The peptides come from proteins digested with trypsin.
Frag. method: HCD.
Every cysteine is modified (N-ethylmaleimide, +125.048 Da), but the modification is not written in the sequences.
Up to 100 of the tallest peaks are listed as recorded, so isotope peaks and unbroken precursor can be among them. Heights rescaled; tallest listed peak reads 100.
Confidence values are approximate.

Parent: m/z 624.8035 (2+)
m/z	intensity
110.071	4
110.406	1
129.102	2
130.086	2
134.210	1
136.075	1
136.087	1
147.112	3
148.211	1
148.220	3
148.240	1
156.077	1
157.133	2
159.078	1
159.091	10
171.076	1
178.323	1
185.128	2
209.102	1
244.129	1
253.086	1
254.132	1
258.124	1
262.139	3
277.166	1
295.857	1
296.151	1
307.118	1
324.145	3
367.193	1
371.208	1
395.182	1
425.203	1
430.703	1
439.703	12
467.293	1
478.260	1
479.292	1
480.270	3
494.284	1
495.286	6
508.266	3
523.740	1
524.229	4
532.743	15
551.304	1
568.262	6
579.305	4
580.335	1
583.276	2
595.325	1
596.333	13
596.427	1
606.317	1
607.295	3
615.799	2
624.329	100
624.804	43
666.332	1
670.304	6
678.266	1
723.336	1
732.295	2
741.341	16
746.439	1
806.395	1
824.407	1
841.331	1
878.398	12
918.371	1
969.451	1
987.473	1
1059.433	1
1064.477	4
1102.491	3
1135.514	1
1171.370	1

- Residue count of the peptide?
  Peptide length = 11 residues.

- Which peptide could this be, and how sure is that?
  LAWHASGTYDK
Conf.: near certain

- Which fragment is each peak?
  [(110.071, "imm(H)"), (129.102, "y1-H2O"), (130.086, "y1-NH3"), (136.075, "imm(Y)"), (147.112, "y1"), (157.133, "a2"), (159.078, "internal AS"), (159.091, "imm(W)"), (185.128, "b2"), (209.102, "internal HA"), (244.129, "y2-H2O"), (258.124, "internal AW"), (262.139, "y2"), (296.151, "internal WH-CO"), (324.145, "internal WH"), (371.208, "b3"), (395.182, "internal AWH"), (425.203, "y3"), (430.703, "y8-H2O²⁺"), (439.703, "y8²⁺"), (480.270, "a4"), (508.266, "b4"), (523.740, "y9-H2O²⁺"), (524.229, "y9-NH3²⁺"), (532.743, "y9²⁺"), (568.262, "y10²⁺"), (579.305, "b5"), (583.276, "y5"), (615.799, "precursor-H2O²⁺"), (624.804, "precursor²⁺"), (666.332, "b6"), (670.304, "y6"), (723.336, "y7-H2O"), (741.341, "y7"), (806.395, "b8-H2O"), (824.407, "b8"), (878.398, "y8"), (969.451, "b9-H2O"), (987.473, "b9"), (1064.477, "y9"), (1102.491, "b10"), (1135.514, "y10")]

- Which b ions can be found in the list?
  b2, b3, b4, b5, b6, b8, b9 and b10.

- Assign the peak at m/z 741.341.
  m/z 741.341 is due to y7, that is, the last 7 residues (ASGTYDK), charge 1+.